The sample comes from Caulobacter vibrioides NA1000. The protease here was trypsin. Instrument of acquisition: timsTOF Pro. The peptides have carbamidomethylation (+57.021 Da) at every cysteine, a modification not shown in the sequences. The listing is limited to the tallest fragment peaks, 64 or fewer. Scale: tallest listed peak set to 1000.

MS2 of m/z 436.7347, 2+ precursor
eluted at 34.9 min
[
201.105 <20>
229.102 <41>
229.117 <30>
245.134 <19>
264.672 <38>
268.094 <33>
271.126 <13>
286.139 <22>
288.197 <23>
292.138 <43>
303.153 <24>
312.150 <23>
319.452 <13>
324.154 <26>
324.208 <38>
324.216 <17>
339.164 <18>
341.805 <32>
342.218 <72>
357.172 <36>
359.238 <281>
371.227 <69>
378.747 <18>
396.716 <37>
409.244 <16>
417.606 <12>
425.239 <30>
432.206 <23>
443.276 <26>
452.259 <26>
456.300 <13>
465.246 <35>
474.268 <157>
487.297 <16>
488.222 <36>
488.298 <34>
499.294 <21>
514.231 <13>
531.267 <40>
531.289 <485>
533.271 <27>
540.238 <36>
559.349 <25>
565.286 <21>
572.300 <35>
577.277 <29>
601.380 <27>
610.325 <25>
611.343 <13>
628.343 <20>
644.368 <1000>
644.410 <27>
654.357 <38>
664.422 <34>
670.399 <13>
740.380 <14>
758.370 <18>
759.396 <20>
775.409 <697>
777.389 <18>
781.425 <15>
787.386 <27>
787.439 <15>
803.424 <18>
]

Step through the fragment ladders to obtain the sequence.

A neutral mass of 871.455 Da follows from the precursor at m/z 436.7347 with charge 2+.

The y-ion series, read from the C-terminus, with a start of 19.018 (water plus a proton):
y(n) 359.238: +340.220 = a gap, not read here
y(n) 474.268: +115.030 = D
y(n) 531.289: +57.021 = G
y(n) 644.368: +113.079 = L/I
y(n) 775.409: +131.041 = M
The whole peptide (MH+) lies 97.05 above the last y ion, matching P

b ladder, read from the N-terminal end, beginning with a proton (1.007):
b2 229.102: +228.095 = maybe D + L/I, or E + V, or M + P, or N + N; order not shown
b(n) 514.231: +285.129 = maybe E + R, or V + W; order not shown
Difference between MH+ less water and the last b ion: 340.22 = a gap, not read here

From these steps alone: PMLGD<340.220>. Read L as L or I.

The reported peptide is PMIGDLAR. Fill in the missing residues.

LAR weighs 340.222, for the gap of 340.220.
Total: 871.459 Da calculated, 871.455 Da from the precursor.

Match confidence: confident
Assigned peaks:
- 201.105: a2
- 229.102: b2
- 229.117: internal DL
- 286.139: internal IGD
- 342.218: y3-NH3
- 359.238: y3
- 474.268: y4
- 514.231: b5
- 531.289: y5
- 644.368: y6
- 775.409: y7